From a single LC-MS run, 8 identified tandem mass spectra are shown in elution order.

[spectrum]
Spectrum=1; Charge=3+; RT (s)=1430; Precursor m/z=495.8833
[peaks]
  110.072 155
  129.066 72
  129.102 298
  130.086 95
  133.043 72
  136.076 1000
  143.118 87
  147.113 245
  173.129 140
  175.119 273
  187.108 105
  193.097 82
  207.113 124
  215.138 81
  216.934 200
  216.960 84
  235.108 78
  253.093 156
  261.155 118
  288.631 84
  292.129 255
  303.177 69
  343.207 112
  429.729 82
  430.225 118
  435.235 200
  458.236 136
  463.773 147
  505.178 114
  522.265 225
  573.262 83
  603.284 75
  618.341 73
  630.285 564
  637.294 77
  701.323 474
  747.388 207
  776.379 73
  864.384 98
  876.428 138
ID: DHHDVSGTDSPYR
Chance of being right: 99%
Formula: C61H88N20O24
Observed mass: 1484.628 Da
Fragment annotation: immonium Y = 136.076; y1 = 175.119; y4 = 522.265; y3 = 435.235; b2 = 253.093; immonium H = 110.072; b4 = 505.178; y8-H2O = 864.384; y5 = 637.294

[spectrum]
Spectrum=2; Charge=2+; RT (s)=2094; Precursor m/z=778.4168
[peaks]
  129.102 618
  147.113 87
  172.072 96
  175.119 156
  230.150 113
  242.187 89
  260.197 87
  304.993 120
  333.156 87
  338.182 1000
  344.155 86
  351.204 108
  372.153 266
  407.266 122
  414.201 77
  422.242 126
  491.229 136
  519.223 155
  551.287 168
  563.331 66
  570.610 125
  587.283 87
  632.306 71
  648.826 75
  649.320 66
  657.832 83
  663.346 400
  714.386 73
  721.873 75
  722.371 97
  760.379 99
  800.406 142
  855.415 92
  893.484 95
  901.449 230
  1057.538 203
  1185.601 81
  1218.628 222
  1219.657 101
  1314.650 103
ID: IKEQGVTHPIDYR
Chance of being right: 99%
Formula: C69H110N20O21
Observed mass: 1554.819 Da
Fragment annotation: y2 = 338.182; y5 = 663.346; y7 = 901.449; y9 = 1057.538; y1 = 175.119; y6 = 800.406; y11 = 1314.650; y12²⁺ isotope = 722.371; b8 = 893.484; b2 = 242.187; y11²⁺ = 657.832; y10 = 1185.601; internal EQGV = 414.201; y11-H2O²⁺ = 648.826; y12²⁺ = 721.873; y11-NH3²⁺ = 649.320

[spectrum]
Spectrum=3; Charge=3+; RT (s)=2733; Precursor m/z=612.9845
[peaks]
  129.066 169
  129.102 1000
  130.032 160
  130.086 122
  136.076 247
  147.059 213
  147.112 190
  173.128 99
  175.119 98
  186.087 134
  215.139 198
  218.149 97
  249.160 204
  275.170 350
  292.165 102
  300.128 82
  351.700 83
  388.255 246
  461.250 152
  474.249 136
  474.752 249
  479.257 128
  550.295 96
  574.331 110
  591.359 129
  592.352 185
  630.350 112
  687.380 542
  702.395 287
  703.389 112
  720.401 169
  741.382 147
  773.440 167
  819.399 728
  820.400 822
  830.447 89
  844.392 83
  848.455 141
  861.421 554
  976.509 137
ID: EIVHVQVGQC[Carbamidomethyl]GNQIGAK
Chance of being right: 90%
Formula: C77H129N25O25S
Observed mass: 1835.932 Da
Fragment annotation: y1-H2O = 129.102; y7 = 687.380; y3 = 275.170; y4 = 388.255; a2 = 215.139; y1 = 147.112; b4-H2O = 461.250; b4 = 479.257; y1-NH3 = 130.086; y6 = 630.350; y2 = 218.149; internal GNQ = 300.128

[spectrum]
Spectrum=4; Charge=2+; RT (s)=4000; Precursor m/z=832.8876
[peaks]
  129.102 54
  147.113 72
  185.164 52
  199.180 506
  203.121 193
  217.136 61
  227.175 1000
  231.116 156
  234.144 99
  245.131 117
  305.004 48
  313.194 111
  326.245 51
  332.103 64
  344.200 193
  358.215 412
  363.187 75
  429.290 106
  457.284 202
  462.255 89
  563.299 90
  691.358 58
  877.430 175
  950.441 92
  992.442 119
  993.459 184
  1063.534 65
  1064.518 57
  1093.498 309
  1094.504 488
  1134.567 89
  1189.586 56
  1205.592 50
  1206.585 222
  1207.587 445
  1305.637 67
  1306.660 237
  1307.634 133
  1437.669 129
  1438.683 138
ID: C[Carbamidomethyl]GNQAAIMELDDSLK
Chance of being right: 90%
Formula: C67H113N19O26S2
Observed mass: 1663.761 Da
Fragment annotation: y8 = 950.441; y4 = 462.255; y10 = 1134.567; y1 = 147.113; y9 = 1063.534; b3 = 332.103; y1-H2O = 129.102; y11 = 1205.592

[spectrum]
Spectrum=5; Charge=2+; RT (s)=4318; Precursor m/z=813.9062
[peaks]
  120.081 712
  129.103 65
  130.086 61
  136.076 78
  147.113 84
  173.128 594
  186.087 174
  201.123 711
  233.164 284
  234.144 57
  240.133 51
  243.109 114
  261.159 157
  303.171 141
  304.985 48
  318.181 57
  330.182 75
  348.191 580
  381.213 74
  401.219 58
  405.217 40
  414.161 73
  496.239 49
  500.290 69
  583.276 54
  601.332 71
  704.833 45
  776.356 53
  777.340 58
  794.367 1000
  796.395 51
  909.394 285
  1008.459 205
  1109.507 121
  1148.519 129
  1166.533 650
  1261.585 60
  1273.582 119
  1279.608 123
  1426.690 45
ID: SIFLGTVDPNSDFSK
Chance of being right: 99%
Formula: C73H111N17O25
Observed mass: 1625.798 Da
Fragment annotation: y7 = 794.367; immonium F = 120.081; b2 = 201.123; y11 = 1166.533; a2 = 173.128; b3 = 348.191; y8 = 909.394; internal IF-CO = 233.164; y9 = 1008.459; internal IF = 261.159; y11-H2O = 1148.519; y12 = 1279.608; y10 = 1109.507; y1 = 147.113; b3-H2O = 330.182; y3 = 381.213; internal DPNS = 414.161; b6-H2O = 601.332; b5-H2O = 500.290; y1-H2O = 129.103; y1-NH3 = 130.086; y7-NH3 = 777.340; internal FLG = 318.181; y2 = 234.144; y5 = 583.276; y7-H2O = 776.356; y4 = 496.239; y13-H2O²⁺ = 704.833; y13 = 1426.690

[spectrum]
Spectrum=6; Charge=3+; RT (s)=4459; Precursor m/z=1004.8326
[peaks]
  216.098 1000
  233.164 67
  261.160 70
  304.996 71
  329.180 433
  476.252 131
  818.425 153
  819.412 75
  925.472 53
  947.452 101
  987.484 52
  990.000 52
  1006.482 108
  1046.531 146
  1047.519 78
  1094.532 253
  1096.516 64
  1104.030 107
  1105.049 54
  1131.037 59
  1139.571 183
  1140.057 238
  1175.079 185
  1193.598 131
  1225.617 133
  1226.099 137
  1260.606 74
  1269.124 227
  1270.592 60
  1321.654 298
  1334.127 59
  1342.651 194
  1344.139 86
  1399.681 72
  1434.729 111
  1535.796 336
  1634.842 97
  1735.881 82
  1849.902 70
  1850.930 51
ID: SQIFSTAADNQNTVTIQVFEGERPMTK
Chance of being right: 99%
Formula: C129H206N36O45S
Observed mass: 3011.476 Da
Fragment annotation: b2 = 216.098; b3 = 329.180; y13 = 1535.796; y11 = 1321.654; y9 = 1094.532; b23²⁺ = 1269.124; y24²⁺ = 1342.651; y21²⁺ = 1175.079; y20²⁺ = 1139.571; y7 = 818.425; y18²⁺ = 1046.531; y22²⁺ = 1225.617; y10 = 1193.598; b4 = 476.252; y12 = 1434.729; y19²⁺ = 1104.030; y8 = 947.452; y14 = 1634.842; y15 = 1735.881; b23-NH3²⁺ = 1260.606; internal IF = 261.160; internal IF-CO = 233.164; y24-NH3²⁺ = 1334.127; y20-NH3²⁺ = 1131.037; y16²⁺ = 925.472

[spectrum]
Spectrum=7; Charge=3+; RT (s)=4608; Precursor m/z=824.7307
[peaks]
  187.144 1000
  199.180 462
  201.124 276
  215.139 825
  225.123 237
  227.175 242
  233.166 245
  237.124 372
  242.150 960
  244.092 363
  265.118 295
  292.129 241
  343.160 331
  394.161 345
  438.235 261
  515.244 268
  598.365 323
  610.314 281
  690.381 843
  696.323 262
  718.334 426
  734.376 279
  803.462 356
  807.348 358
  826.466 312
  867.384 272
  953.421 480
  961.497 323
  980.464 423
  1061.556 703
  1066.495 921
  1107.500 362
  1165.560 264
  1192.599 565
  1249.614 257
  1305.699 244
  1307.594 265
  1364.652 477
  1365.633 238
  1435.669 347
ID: LQQFFNHNMFVLEQEEYQK
Chance of being right: 90%
Formula: C113H162N28O33S
Observed mass: 2471.170 Da
Fragment annotation: b2 = 242.150; y8 = 1066.495; y7 = 953.421; y17-NH3²⁺ = 1107.500; y6-NH3 = 807.348; b8²⁺ = 515.244; b10 = 1307.594; y9 = 1165.560; y5 = 696.323; y3 = 438.235; b2-NH3 = 225.123

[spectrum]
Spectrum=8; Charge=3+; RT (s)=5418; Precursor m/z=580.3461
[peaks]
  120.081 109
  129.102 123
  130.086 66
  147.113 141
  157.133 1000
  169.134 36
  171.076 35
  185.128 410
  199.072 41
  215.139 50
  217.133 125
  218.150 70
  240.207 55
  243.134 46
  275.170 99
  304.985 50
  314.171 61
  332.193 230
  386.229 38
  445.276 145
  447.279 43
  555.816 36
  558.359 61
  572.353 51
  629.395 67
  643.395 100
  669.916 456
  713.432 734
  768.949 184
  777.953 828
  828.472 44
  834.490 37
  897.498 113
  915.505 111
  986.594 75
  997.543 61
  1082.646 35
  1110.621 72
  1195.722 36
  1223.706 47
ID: ALESPVRPFLAILGGAK
Chance of being right: 99%
Formula: C81H135N21O21
Observed mass: 1738.016 Da
Fragment annotation: a2 = 157.133; y15²⁺ = 777.953; y14²⁺ = 713.432; y13²⁺ = 669.916; b2 = 185.128; y4 = 332.193; y15-H2O²⁺ = 768.949; y5 = 445.276; y1 = 147.113; y1-H2O = 129.102; immonium F = 120.081; y3 = 275.170; y10 = 986.594; b10 = 1110.621; y2 = 218.150; y7 = 629.395; y1-NH3 = 130.086; b3 = 314.171; b9 = 997.543; y6 = 558.359; internal LE-CO = 215.139; internal LE = 243.134; y16²⁺ = 834.490; b10²⁺ = 555.816

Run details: The protein sample was treated with trypsin for digestion. Mass spectrometer Q Exactive HF-X, fragmentation HCD.